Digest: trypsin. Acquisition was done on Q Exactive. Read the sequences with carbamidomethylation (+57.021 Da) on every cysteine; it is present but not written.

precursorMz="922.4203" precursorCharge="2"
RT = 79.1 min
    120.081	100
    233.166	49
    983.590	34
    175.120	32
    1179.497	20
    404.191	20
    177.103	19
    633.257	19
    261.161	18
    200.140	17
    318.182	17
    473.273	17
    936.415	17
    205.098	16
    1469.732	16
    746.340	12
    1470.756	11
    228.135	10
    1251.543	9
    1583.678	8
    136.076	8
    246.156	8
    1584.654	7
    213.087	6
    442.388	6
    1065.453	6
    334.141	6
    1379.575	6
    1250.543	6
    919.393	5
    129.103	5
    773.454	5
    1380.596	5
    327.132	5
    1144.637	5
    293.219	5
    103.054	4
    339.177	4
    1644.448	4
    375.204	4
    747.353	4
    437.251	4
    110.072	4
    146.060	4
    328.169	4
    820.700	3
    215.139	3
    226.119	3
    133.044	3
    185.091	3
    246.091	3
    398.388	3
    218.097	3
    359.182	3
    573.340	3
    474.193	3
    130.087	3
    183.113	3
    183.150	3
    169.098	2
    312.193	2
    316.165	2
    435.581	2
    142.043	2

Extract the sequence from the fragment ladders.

In neutral form, the 2+ precursor at m/z 922.4203 has a mass of 1842.826 Da.

y series read C-terminus first; origin at water plus a proton (19.018):
y1 175.120: +156.102 = R
y3 404.191: +229.071 = perhaps D + N (order unknown)
y5 633.257: +229.066 = perhaps D + N (order unknown)
y6 746.340: +113.083 = L/I
y7 936.415: +190.075 = W(+3.99)
y8 1065.453: +129.038 = E
y9 1179.497: +114.044 = N
y10 1250.543: +71.046 = A
y11 1379.575: +129.032 = E
y13 1583.678: +204.103 = perhaps F + G (order unknown)
Gap between the last y ion and the whole peptide (MH+): 260.16 = perhaps F + L/I (order unknown)

The b series goes from the N-terminus, and its starting value is a proton (1.007):
b2 261.161: +260.154 = perhaps F + L/I (order unknown)
b3 318.182: +57.021 = G

From b 318.182, y 1379.575 and the neutral mass: 147.08 = F

That gives {260.154}GFEANEW(+3.99)L{229.066}{229.071}R; these steps do not settle the rest. L stands for leucine or isoleucine, which have the same mass.

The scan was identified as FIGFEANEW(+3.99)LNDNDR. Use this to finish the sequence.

FI weighs 260.152, for the gap of 260.154.
ND weighs 229.070, for the gap of 229.066.
ND weighs 229.070, for the gap of 229.071.
Whole peptide: calculated 1842.817 Da, measured 1842.826.

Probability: 0.90
Identified fragments: {"120.081": "Imm-F", "175.120": "y1", "177.103": "int. GF-CO", "200.140": "int. LN-CO", "205.098": "int. GF", "228.135": "int. LN", "233.166": "a2", "261.161": "b2", "318.182": "b3", "334.141": "int. GFE", "404.191": "y3", "633.257": "y5", "746.340": "y6", "919.393": "y7-NH3", "936.415": "y7", "1065.453": "y8", "1179.497": "y9", "1250.543": "y10", "1379.575": "y11", "1583.678": "y13"}